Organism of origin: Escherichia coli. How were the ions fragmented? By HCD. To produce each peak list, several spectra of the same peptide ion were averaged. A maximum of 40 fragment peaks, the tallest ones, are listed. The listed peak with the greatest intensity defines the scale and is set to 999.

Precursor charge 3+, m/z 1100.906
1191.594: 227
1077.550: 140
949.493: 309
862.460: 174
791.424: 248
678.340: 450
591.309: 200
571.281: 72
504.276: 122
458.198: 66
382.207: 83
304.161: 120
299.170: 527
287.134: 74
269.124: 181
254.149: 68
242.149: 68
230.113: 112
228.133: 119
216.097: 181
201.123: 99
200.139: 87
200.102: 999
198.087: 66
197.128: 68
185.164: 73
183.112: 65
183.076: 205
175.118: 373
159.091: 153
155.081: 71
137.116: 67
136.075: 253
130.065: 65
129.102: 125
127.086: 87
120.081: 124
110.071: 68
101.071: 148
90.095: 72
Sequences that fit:
- AQVINTNSLSLITQN(+0.98)NINK(+42.01)NQSALSSSIER - 0.90
Modifications: deamidation on N15 and acetylation on K19
Monoisotopic mass: 3299.6957 Da
Share of listed intensity explained: 74%
Bonds covered: 12 of 29
Protein match: Flagellin (fliC, P04949)
Protein positions: 2-31
Explained peaks: 175.118: y1; 304.161: y2; 504.276: y4; 591.309: y5; 678.340: y6; 791.424: y7; 862.460: y8; 949.493: y9; 1077.550: y10; 1191.594: y11; 200.102: b2; 299.170: b3; 287.134: y2-NH3; 183.076: b2-NH3; 183.112: int SL-H2O; 198.087: int NT-H2O; 200.139: int QV-CO; 201.123: int SL; 216.097: int NT; 228.133: int QV; 230.113: int TQ; 101.071: Q immonium